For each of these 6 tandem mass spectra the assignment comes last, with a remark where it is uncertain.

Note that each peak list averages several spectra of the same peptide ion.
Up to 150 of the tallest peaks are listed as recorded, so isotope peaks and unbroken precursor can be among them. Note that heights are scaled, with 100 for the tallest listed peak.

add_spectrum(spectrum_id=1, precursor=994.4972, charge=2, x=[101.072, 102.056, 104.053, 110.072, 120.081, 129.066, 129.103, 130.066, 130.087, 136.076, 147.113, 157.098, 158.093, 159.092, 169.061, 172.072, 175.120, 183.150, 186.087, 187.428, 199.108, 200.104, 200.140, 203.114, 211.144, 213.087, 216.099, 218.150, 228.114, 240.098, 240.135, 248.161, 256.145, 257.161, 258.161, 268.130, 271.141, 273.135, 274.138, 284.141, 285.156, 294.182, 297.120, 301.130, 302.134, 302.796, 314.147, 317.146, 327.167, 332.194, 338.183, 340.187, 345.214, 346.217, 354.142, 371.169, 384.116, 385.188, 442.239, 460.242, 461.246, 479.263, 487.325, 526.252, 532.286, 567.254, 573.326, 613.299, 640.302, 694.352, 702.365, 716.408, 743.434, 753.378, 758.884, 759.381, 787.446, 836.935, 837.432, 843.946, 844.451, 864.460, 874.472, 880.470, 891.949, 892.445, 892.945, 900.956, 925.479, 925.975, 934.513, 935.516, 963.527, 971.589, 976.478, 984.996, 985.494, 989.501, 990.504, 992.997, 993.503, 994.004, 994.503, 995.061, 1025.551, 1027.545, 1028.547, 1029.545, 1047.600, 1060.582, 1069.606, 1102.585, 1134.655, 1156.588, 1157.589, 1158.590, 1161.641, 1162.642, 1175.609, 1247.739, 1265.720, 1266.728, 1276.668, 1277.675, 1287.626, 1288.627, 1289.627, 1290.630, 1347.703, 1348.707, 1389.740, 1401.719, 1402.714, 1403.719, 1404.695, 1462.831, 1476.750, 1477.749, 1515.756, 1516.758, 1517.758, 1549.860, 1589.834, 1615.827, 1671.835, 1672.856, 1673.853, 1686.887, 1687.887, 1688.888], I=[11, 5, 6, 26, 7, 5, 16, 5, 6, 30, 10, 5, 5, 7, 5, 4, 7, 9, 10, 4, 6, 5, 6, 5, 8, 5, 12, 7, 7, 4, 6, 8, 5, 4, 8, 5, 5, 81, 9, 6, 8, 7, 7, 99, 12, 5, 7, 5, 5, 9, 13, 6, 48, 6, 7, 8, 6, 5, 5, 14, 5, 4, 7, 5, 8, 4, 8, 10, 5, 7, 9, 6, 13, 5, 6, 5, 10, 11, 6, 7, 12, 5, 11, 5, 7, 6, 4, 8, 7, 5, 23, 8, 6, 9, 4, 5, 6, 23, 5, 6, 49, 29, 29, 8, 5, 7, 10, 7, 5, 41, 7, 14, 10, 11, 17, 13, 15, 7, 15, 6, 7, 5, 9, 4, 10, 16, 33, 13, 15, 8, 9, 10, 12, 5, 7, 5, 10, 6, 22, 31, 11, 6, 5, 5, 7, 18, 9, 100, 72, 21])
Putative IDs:
1) HYPLEADN(deam)IFAAIAATNR: highly likely
Theoretical neutral mass: 1986.9799 Da
Fragment annotation: 102.056: imm E | 110.072: imm H | 120.081: imm F | 136.076: imm Y | 158.093: y1-NH3 | 175.120: y1 | 273.135: a2 | 274.138: a2 13C | 301.130: b2 | 302.134: b2 13C | 332.194: IFA internal | 340.187: PLE internal | 526.252: PLEAD internal | 532.286: y5 | 716.408: y7 | 787.446: y8 | 934.513: y9 | 935.516: y9 13C | 994.503: p++ | 1047.600: y10

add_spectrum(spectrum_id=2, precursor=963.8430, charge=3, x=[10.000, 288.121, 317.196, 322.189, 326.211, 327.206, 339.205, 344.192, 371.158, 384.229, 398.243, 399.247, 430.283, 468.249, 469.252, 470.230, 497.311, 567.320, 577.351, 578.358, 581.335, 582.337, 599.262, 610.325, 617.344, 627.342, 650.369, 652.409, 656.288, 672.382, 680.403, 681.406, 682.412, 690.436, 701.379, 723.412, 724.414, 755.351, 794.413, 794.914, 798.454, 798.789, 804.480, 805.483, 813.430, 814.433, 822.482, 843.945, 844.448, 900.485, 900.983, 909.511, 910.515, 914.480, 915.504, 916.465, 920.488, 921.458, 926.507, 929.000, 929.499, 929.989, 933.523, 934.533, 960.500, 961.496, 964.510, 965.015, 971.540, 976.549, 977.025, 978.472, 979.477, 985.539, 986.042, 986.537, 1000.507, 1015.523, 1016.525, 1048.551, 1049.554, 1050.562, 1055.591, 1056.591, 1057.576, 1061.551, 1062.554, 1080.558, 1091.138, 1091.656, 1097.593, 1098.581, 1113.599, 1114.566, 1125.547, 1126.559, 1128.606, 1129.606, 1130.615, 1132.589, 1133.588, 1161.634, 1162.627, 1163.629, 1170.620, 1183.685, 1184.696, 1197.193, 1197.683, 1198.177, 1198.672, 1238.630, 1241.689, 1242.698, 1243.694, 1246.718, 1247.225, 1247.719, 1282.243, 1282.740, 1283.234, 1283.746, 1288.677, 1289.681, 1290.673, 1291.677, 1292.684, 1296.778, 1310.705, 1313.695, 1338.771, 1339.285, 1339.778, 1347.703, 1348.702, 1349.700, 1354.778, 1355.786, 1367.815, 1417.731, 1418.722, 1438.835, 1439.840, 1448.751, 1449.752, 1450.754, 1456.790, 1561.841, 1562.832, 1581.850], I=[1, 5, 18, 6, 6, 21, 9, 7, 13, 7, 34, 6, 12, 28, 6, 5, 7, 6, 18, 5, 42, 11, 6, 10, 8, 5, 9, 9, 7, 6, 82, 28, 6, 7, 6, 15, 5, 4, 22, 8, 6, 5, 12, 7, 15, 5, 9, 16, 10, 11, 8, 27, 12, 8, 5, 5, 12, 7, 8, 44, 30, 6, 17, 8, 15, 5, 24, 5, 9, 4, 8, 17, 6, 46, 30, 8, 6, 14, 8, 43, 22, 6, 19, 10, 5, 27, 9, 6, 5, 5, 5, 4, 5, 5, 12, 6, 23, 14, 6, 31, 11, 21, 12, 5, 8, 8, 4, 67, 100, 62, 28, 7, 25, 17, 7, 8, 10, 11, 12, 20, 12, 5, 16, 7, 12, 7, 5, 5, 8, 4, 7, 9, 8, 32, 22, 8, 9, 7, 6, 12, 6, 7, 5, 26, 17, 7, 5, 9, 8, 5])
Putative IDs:
1) IHAIADVLGIPASDVEGVATFYSQIFR: highly likely
Theoretical neutral mass: 2888.5072 Da
Fragment annotation: 322.189: b3 | 577.351: b12-H2O++ | 650.369: y5 | 813.430: y6 | 814.433: y6 13C | 960.500: y7 | 961.496: y7 13C | 1000.507: y18++ | 1061.551: y8 | 1062.554: y8 13C | 1114.566: y9-H2O | 1132.589: y9 | 1133.588: y9 13C | 1288.677: y11 | 1289.681: y11 13C | 1417.731: y12 | 1418.722: y12 13C

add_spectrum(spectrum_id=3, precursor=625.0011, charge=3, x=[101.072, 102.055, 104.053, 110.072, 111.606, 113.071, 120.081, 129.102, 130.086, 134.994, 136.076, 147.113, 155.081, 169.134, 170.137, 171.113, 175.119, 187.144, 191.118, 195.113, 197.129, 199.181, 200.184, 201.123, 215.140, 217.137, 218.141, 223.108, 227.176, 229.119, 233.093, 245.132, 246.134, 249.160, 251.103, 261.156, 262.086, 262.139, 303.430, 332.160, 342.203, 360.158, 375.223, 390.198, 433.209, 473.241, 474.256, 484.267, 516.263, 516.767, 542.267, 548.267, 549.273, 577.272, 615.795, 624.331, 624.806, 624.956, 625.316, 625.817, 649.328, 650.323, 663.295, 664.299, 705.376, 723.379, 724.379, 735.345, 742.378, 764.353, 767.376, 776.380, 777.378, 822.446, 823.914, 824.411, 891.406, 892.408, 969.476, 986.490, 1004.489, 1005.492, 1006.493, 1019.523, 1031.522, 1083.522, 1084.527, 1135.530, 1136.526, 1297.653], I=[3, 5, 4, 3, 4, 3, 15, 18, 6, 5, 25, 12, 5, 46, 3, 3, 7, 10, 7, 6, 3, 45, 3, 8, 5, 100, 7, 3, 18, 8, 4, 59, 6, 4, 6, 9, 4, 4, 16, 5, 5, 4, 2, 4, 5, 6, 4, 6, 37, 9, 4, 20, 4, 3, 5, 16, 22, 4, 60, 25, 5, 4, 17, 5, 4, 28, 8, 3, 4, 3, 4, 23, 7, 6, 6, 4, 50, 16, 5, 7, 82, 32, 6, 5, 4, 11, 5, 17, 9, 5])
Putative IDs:
1) IIYSVTINM(ox)VPNHLDK: almost certain
Theoretical neutral mass: 1871.9815 Da
Fragment annotation: 104.053: imm M | 110.072: imm H | 129.102: y1-H2O | 130.086: y1-NH3 | 136.076: imm Y | 147.113: y1 | 199.181: a2 | 200.184: a2 13C | 227.176: b2 | 262.139: y2 | 375.223: y3 | 542.267: y9++ | 577.272: PNHLD internal | 649.328: y11++ | 705.376: y6-H2O | 723.379: y6 | 724.379: y6 13C | 742.378: y13++ | 822.446: y7 | 823.914: y14++ | 824.411: y14++ 13C | 969.476: y8 | 1019.523: y9-CH4SO | 1083.522: y9 | 1084.527: y9 13C | 1297.653: y11

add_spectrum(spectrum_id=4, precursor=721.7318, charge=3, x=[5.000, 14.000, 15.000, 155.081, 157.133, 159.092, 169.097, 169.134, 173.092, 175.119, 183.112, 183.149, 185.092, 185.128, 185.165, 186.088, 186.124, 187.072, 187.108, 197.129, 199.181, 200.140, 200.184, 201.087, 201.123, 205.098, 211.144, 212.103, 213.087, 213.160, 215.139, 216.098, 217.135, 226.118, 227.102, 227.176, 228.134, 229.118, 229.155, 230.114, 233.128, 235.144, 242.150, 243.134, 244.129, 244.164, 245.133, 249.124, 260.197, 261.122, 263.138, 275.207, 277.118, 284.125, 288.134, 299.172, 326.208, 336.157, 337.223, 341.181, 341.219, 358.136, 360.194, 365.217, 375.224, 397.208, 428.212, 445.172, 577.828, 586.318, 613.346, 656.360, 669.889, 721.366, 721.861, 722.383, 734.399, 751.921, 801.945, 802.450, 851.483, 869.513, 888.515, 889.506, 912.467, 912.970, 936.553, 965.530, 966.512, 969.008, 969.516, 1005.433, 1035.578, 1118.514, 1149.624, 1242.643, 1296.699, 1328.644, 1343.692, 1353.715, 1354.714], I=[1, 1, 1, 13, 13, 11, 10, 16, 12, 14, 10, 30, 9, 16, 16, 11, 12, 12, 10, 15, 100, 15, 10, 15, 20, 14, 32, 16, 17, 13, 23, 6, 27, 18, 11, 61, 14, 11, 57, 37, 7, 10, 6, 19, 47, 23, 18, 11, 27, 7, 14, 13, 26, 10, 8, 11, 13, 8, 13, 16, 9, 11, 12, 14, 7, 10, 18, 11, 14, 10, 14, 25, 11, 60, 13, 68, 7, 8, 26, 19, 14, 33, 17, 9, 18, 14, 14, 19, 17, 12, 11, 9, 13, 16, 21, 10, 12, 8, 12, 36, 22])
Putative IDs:
1) IIIANGDIGFNFTDGNLIKK: highly likely
Theoretical neutral mass: 2162.1736 Da
Fragment annotation: 199.181: a2 | 200.184: a2 13C | 227.176: b2 | 275.207: y2 | 888.515: y8 | 889.506: y8 13C | 912.467: y17++ | 912.970: y17++ 13C | 969.008: y18++ | 969.516: y18++ 13C | 1035.578: y9 | 1149.624: y10 | 1296.699: y11 | 1353.715: y12 | 1354.714: y12 13C

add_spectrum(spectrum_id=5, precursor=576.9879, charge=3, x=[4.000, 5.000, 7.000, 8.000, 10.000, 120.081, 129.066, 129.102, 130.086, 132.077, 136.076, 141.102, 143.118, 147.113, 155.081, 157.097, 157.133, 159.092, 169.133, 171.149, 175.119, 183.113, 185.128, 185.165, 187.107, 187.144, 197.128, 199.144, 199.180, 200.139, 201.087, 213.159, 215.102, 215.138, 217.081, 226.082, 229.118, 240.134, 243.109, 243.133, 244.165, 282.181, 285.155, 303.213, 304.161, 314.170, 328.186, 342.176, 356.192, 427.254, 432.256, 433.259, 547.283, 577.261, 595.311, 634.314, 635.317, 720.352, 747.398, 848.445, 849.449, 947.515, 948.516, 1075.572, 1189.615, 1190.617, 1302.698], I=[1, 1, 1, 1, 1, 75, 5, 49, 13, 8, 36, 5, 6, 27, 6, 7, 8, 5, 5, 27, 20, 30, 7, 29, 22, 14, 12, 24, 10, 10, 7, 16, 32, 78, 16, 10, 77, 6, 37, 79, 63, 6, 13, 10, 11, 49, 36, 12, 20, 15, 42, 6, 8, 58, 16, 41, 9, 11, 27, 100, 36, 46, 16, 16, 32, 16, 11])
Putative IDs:
1) IDVVINQVTISDERK: almost certain
Theoretical neutral mass: 1727.9418 Da
Fragment annotation: 129.102: y1-H2O | 130.086: y1-NH3 | 147.113: y1 | 229.118: b2 | 303.213: y2 | 314.170: DVV internal | 328.186: b3 | 342.176: NQV internal | 356.192: INQ internal | 427.254: b4 | 432.256: y3 | 433.259: y3 13C | 547.283: y4 | 595.311: y10++ | 634.314: y5 | 635.317: y5 13C | 747.398: y6 | 848.445: y7 | 849.449: y7 13C | 947.515: y8 | 948.516: y8 13C | 1075.572: y9 | 1189.615: y10 | 1190.617: y10 13C | 1302.698: y11

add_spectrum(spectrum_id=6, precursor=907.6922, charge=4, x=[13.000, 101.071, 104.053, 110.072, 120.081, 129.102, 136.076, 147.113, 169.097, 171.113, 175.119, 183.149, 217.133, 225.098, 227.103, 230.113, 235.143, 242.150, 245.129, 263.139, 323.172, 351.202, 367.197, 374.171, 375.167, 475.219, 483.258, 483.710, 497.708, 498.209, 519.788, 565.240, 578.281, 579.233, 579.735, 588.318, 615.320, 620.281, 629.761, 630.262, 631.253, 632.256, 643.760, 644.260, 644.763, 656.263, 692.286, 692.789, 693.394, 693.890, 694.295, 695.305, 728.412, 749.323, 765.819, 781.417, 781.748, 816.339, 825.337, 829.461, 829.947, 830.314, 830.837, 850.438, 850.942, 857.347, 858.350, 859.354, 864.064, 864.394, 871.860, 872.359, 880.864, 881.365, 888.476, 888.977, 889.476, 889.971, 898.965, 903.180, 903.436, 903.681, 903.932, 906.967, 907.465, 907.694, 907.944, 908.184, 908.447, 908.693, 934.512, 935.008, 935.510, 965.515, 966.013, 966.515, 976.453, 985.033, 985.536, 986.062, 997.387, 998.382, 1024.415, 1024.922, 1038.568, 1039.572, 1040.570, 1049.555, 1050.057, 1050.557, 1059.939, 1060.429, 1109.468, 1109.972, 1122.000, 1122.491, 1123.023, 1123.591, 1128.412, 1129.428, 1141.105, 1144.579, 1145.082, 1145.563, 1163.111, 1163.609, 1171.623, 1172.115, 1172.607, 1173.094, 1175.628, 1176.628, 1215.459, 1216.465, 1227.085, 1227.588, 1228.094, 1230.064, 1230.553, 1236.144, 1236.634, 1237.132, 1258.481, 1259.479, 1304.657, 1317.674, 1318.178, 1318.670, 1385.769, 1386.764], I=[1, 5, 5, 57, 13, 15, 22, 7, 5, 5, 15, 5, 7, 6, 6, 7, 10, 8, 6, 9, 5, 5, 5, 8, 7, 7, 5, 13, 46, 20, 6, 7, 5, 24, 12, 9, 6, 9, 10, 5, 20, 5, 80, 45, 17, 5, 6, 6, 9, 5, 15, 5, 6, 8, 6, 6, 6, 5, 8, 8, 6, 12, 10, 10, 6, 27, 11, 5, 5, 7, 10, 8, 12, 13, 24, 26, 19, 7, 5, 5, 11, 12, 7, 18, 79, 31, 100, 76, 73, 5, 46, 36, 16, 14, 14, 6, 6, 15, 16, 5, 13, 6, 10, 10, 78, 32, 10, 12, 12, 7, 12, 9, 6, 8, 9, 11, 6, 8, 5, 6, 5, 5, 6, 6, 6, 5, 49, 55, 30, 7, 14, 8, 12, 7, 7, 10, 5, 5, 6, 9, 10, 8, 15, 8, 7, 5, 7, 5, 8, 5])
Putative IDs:
1) IIAVGHQHHLNVVGWNPGPALSVSM(ox)GDMPDDGYK: about even
Fragment annotation: 101.071: imm Q | 104.053: imm M | 110.072: imm H | 129.102: y1-H2O | 136.076: imm Y | 147.113: y1 | 323.172: PGPA internal | 351.202: b7-H2O++ | 367.197: y3 | 579.233: y5-H2O | 694.295: y6 | 695.305: y6 13C | 765.819: y14++ | 825.337: y7 | 888.476: b16++ | 888.977: b16++ 13C | 889.476: b16++ 13C2 | 889.971: b16++ 13C3 | 903.180: p-H2O++++ | 903.436: p-NH3++++ | 903.681: p-NH3++++ 13C | 903.932: p-NH3++++ 13C2 | 907.694: p++++ | 907.944: p++++ 13C | 908.184: p++++ 13C2 | 908.447: p++++ 13C3 | 965.515: b18++ | 966.013: b18++ 13C | 966.515: b18++ 13C2 | 997.387: y9 | 998.382: y9 13C | 1049.555: b20++ | 1050.057: b20++ 13C | 1050.557: b20++ 13C2 | 1141.105: b22-NH3++

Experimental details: Sample species: Escherichia coli. The fragments were produced by HCD.